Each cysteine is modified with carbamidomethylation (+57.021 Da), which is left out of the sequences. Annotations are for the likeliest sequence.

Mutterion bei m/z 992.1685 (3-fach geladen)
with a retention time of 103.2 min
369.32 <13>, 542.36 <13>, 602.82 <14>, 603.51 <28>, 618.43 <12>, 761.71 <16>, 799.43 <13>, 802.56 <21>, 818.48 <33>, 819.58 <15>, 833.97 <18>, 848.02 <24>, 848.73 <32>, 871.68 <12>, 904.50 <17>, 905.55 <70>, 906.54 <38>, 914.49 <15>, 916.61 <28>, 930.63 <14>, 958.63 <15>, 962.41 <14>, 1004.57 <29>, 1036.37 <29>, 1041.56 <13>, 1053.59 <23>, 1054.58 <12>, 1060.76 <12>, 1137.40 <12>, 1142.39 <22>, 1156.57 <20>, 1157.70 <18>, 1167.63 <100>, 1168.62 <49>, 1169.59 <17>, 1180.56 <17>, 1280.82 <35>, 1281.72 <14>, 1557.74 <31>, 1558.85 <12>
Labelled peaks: y5 at 603.51 | y8 +GSA at 818.48 | y9 +S at 905.55 | y10 +V at 1004.57 | y11 +Y at 1167.63 | y12 +I at 1280.82 | b5 at 618.43 | b9 at 1041.56 | b10 +D at 1156.57 | b15 at 1557.74 | b16^2 +H at 848.02 | b17^2 +I at 904.50 | y19-H2O^2 at 958.63 | b22-H2O^2 at 1142.39 | y8 M+1 at 819.58 | y9 M+1 at 906.54 | b10 M+1 at 1157.70 | y11 M+1 at 1168.62 | b15 M+1 at 1558.85
Call: NWFGLPGRLDAAMAGHIYVSGSAPSFPR
Confidence: 90%
Chemical formula: C136H200N38O36S | Calculated monoisotopic mass: 2973.4708 Da | Precursor mass error: +4.3 ppm | Share of listed intensity explained: 62% | Cleavages seen: 10 of 27 | Observed mass: 2973.484 Da

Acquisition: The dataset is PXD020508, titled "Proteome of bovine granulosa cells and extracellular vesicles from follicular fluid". Biological source: Bos taurus. Experimental condition: material: follicular fluid extracellular vesicles; setting: small antral follicles 3-6 mm; extract: SDS-PAGE 10 bands, in-gel trypsin digest. The proteins underwent trypsin digestion. Instrument | LTQ Orbitrap Velos. Expect fragment mass errors of up to 0.5 m/z.